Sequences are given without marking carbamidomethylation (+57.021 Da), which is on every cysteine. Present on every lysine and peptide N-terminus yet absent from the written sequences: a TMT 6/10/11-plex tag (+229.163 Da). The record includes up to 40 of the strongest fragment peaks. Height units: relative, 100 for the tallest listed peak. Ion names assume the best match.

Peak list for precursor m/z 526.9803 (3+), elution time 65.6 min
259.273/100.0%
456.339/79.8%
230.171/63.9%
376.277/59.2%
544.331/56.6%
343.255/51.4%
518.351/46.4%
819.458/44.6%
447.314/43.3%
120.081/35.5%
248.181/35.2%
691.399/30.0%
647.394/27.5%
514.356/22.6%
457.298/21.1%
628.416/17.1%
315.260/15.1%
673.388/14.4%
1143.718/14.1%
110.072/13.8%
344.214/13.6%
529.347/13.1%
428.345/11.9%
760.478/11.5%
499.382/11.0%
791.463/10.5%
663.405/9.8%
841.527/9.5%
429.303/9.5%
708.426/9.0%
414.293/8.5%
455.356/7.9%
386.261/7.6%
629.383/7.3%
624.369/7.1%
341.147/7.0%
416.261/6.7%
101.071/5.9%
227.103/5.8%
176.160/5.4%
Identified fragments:
101.071  imm Q
120.081  imm F
230.171  tag ion
344.214  b1
376.277  y1
429.303  a2
447.314  y2
457.298  b2
518.351  y3
544.331  b3
629.383  y4-H2O
647.394  y4
663.405  a4
673.388  b4-H2O
691.399  b4
760.478  y5
791.463  a5
819.458  b5
Candidates: {"NISFQLEAAK": "very high, 99%"}
Mods: only the fixed ones
Formula: C66[13C]8H121N15[15N]2O20
Error: +0.5 ppm
Share of listed intensity explained: 53%
Backbone bonds with an ion: 9 of 9
Source protein: Surfactin synthase subunit 2 (srfAB, Q04747)
Residues: 1129-1138
Observed mass: 1577.919 Da
Order taken from the database: none

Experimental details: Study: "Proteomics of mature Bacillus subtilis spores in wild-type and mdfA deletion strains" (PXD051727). The sample was taken from Bacillus subtilis PY79. Sample conditions: strain: PY79; material: mature spores; extract: high pH reversed-phase peptide fraction; fraction: 6. Digestion enzyme: trypsin. Instrument used: Orbitrap Fusion.